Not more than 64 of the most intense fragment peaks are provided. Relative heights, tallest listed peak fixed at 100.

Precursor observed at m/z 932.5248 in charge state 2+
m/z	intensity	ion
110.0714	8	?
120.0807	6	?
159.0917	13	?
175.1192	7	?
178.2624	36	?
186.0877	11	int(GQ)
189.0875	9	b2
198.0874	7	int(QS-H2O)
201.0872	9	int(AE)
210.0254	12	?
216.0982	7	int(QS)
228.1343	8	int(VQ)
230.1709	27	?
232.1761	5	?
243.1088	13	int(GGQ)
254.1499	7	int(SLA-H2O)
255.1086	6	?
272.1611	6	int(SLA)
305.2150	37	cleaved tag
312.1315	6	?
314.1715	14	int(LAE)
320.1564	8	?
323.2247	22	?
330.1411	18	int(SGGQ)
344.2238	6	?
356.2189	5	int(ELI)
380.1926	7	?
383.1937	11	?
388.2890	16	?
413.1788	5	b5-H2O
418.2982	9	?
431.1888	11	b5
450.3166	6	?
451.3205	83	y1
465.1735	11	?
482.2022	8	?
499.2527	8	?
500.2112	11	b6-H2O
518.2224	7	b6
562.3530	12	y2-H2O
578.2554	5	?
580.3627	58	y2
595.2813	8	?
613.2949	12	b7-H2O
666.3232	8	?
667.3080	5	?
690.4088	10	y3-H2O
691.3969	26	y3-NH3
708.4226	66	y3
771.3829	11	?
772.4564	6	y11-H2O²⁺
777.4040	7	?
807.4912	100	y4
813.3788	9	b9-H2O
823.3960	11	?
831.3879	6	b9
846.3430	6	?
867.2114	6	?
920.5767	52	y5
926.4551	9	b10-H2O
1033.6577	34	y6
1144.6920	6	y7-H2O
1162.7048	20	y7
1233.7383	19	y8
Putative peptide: TSGGQSLAELIVQEK(tmtpro), probability 0.99
Mods: a TMTpro tag on K15 | Chemical formula: C74[13C]7H139N19[15N]2O28 | Share of listed intensity explained: 70% | Cleavages seen: 11 of 14 | Precursor neutral mass: 1863.035 Da

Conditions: Species of origin: Mus musculus. The sample: material: heart. Protein cleavage by trypsin. Peptides were fragmented with HCD and the spectra were recorded on Orbitrap Fusion Lumos.